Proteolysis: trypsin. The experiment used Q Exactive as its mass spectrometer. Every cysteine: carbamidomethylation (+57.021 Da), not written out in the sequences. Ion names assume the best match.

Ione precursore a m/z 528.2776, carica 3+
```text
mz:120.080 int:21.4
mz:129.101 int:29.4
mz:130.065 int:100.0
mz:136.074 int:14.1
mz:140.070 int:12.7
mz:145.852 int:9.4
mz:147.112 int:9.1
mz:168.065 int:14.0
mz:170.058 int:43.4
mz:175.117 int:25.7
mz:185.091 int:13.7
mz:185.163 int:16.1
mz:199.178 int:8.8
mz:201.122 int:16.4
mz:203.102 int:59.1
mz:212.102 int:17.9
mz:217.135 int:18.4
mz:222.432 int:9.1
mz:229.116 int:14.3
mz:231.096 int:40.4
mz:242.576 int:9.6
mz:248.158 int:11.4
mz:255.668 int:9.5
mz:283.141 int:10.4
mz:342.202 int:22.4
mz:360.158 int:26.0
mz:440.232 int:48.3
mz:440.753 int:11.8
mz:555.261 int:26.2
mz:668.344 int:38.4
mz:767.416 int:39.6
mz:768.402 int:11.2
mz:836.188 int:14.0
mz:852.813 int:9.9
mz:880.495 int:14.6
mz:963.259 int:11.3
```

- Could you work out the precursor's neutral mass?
  First m/z − 1.00728, then × 3: 1581.811 Da.

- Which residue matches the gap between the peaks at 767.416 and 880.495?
  Between the peaks lies a gap of 113.079, matching leucine or isoleucine (L/I), for which the residue mass is 113.084.

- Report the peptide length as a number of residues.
  Residues: 14.

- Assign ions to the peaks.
  y1+ at 175.117; y4+ at 440.232; y5+ at 555.261; y6+ at 668.344; y7+ at 767.416; y8+ at 880.495; y8++ at 440.753; b2+ at 231.096; a2+ at 203.102; LDL internal at 342.202; MLD internal at 360.158

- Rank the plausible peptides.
  1. TEMLDLIVIDGHAR	99%

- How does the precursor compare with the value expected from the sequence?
  The calculated m/z equals 528.2801; accordingly, the error equals -4.7 ppm.